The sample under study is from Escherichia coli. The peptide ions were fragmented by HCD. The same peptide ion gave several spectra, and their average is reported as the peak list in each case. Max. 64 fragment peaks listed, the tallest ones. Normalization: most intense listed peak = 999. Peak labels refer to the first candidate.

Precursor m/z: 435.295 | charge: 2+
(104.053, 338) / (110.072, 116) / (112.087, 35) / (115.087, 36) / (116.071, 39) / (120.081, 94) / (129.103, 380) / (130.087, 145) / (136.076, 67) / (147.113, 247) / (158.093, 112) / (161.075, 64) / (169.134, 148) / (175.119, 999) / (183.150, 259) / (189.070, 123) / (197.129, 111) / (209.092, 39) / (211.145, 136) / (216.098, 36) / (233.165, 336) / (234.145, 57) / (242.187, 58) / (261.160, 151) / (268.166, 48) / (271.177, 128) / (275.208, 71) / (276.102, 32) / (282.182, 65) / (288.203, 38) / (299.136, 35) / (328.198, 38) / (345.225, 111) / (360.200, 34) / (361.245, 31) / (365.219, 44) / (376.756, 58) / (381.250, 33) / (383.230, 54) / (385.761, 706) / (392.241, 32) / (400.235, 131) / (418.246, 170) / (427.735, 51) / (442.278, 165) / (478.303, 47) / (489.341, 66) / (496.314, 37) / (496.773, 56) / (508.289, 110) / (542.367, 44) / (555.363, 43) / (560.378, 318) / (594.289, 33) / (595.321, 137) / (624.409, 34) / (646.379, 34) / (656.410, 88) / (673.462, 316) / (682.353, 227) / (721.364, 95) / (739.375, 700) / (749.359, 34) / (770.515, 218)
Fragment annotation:
147.113: y1
275.208: y2
489.341: y4
560.378: y5
673.462: y6
770.515: y7
385.761: y7^2
197.129: b2
381.250: b4
129.103: y1-18
130.087: y1-17
542.367: y5-18
376.756: y7-18^2
169.134: a2
282.182: internal-PLA
383.230: internal-PLAT
496.314: internal-PLATL
624.409: internal-PLATLK
Peptide call: VPLATLKK
Certainty: 0.99
PTMs: none
Molecular formula: C41H76N10O10
Calculated mass: 868.5746 Da
Bonds covered: 6 of 7
Order not fixed by the main ion series: T5-L6